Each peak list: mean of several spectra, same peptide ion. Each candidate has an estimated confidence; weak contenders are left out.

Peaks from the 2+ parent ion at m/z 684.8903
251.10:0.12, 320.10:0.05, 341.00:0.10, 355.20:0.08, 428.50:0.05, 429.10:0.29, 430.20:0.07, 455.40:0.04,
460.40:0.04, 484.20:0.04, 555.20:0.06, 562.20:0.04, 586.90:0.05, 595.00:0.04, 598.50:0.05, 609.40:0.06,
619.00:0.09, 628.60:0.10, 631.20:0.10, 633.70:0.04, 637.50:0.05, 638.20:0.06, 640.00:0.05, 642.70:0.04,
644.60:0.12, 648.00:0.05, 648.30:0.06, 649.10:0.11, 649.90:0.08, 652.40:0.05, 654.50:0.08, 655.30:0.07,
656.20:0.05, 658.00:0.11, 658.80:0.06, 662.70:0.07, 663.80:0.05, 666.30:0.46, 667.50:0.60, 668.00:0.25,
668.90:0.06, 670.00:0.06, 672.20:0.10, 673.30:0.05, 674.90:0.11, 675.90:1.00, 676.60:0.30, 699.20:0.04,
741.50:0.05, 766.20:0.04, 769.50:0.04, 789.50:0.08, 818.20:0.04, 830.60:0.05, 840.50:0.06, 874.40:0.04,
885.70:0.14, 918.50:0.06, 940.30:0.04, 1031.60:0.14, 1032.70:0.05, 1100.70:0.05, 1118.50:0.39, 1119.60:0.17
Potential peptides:
1. LHSLESEISLLK (very strong)
Modified residues: none
Theoretical neutral mass: 1367.7660 Da
Matched intensity: 42%
Cleavages seen: 7 of 11
Source protein: Structural maintenance of chromosomes protein 1 (psm1, O94383)
Stretches of unproven order: E7-I8, S9-K12
Matched peaks: 251.10 [b2], 320.10 [b3-H2O], 355.20 [y3-H2O], 460.40 [y4], 562.20 [b5-H2O], 628.60 [y11²⁺], 667.50 [b6], 675.90 [parent-H2O²⁺], 789.50 [y7], 918.50 [y8], 1031.60 [y9], 1032.70 [y9 isotope], 1100.70 [y10-H2O], 1118.50 [y10], 1119.60 [y10 isotope]

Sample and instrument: Material from Schizosaccharomyces pombe was analysed. The data were collected using CID fragmentation. Low-resolution MS/MS; allow 0.5 m/z on fragment masses.